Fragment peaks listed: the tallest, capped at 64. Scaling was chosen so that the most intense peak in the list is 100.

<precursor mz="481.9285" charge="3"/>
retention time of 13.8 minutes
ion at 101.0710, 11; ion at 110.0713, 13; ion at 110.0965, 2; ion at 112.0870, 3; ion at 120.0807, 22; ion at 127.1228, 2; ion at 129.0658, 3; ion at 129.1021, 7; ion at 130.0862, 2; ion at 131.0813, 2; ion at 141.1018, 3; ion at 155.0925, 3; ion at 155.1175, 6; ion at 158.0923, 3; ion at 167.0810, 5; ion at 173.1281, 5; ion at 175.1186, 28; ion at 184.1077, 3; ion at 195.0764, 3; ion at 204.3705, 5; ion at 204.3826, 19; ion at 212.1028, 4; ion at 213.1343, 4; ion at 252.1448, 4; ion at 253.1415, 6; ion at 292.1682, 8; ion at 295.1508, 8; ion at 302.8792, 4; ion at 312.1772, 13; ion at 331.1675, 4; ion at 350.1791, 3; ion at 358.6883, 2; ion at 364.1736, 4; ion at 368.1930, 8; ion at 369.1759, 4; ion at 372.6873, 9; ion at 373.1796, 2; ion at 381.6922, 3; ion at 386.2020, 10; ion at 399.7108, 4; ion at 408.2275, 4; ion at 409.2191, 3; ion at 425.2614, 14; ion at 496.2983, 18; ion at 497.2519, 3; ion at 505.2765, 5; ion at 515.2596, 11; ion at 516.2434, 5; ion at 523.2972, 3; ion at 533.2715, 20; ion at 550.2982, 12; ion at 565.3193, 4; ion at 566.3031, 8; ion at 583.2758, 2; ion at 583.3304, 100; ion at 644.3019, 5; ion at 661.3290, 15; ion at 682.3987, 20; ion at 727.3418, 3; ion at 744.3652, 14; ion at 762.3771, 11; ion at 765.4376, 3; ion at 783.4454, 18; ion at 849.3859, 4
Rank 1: (+26)-KGSSFQTVSALHR
Chance of being right: 90%
Calculated monoisotopic mass: 1442.7630 Da; Cleavages seen: 10 of 12; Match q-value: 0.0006; Precursor neutral mass: 1442.764 Da; Order taken from the database: G2-S4
Fragment annotation: 175.1186 (y1+ +R); 312.1772 (y2+ +H); 425.2614 (y3+ +L); 213.1343 (y3++); 496.2983 (y4+ +A); 583.3304 (y5+ +S); 292.1682 (y5++); 682.3987 (y6+ +V); 783.4454 (y7+ +T); 155.1175 (b1+ +(+26)-K); 386.2020 (b4+ +GSS); 533.2715 (b5+ +F); 661.3290 (b6+ +Q); 331.1675 (b6++); 762.3771 (b7+ +T); 381.6922 (b7++); 158.0923 (y1-NH3+); 295.1508 (y2-NH3+); 565.3193 (y5-H2O+); 566.3031 (y5-NH3+); 765.4376 (y7-H2O+); 368.1930 (b4-H2O+); 369.1759 (b4-NH3+); 515.2596 (b5-H2O+); 516.2434 (b5-NH3+); 644.3019 (b6-NH3+); 744.3652 (b7-H2O+); 372.6873 (b7-H2O++); 373.1796 (b7-NH3++); 127.1228 (a1+); 505.2765 (a5+); 409.2191 (int(SALH)); 101.0710 (Imm-Q); 110.0713 (Imm-H); 112.0870 (Imm-R-NH3); 120.0807 (Imm-F)

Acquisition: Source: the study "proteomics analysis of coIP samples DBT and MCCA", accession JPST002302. Sample origin: Mus musculus. Experimental condition: treatment: IgG control pull-down. Cleavage enzyme: trypsin. Fragmentation: HCD; instrument: Q Exactive.